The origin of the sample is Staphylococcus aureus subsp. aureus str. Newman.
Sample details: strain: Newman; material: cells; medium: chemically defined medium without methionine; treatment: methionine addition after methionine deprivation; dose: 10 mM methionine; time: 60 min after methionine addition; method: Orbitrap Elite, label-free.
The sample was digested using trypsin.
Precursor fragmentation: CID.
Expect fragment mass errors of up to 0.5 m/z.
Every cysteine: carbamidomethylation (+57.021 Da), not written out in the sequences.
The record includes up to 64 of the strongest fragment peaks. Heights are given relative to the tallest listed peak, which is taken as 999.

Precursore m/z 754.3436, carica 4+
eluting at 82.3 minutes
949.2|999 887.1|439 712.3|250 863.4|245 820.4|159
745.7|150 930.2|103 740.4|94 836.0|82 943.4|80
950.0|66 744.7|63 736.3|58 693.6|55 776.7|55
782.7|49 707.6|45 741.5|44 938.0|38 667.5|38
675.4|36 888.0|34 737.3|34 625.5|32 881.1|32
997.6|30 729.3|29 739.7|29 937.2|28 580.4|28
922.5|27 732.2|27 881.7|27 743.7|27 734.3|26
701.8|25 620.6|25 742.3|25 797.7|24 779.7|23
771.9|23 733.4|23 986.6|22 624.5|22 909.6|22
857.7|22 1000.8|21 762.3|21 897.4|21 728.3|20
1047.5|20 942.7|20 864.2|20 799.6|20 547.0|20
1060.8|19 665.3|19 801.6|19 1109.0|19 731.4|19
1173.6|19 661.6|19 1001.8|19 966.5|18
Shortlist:
#1 GLGEAEIQNMIKEDHGAEAVCHFCGNK (prob. 99%)
Modified residues: only the fixed ones
Molecular formula: C125H196N38O43S3
Error: -0.9 ppm
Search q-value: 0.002
Protein's organism: Staphylococcus aureus
Observed mass: 3013.345 Da
Matched peaks: 762.3 y6; 820.4 y21³⁺; 863.4 y22³⁺; 887.1 y23³⁺; 922.5 y7; 930.2 y16²⁺; 949.2 y25³⁺; 997.6 b19²⁺